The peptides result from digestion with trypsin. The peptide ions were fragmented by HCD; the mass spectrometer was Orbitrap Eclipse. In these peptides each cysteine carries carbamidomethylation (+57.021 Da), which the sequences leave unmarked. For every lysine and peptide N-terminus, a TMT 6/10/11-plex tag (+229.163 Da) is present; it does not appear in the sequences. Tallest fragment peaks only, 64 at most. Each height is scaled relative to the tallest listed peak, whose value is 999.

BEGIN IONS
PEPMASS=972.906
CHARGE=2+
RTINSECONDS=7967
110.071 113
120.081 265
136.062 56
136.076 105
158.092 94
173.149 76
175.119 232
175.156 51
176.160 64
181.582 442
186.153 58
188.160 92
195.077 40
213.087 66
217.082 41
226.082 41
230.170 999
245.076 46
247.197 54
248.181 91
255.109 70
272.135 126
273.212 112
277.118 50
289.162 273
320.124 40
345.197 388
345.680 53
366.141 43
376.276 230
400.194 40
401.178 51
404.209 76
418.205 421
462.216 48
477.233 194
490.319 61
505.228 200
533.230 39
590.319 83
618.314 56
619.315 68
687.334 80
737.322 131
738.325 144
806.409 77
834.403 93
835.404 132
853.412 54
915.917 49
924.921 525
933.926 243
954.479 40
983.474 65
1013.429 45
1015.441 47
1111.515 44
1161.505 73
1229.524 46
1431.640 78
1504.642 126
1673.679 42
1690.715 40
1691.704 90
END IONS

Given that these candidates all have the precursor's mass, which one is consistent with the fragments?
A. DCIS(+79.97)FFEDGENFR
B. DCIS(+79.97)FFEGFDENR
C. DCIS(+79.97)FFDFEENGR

Option B. b and y ions that find a matching peak: 6 for A, 9 for B and 5 for C.

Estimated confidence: 0.99
Annotated peaks:
120.081	imm F
158.092	y_1-NH3
175.119	y_1
230.170	cleaved tag
272.135	y_2-NH3
289.162	y_2
320.124	int GFD
345.197	b_1
400.194	y_3-H2O
401.178	y_3-NH3
418.205	y_3
477.233	a_2
505.228	b_2
533.230	y_4
590.319	a_3
618.314	b_3
687.334	b_4-H3PO4
737.322	y_6
834.403	b_5-H3PO4
1013.429	y_8
1229.524	y_10-H3PO4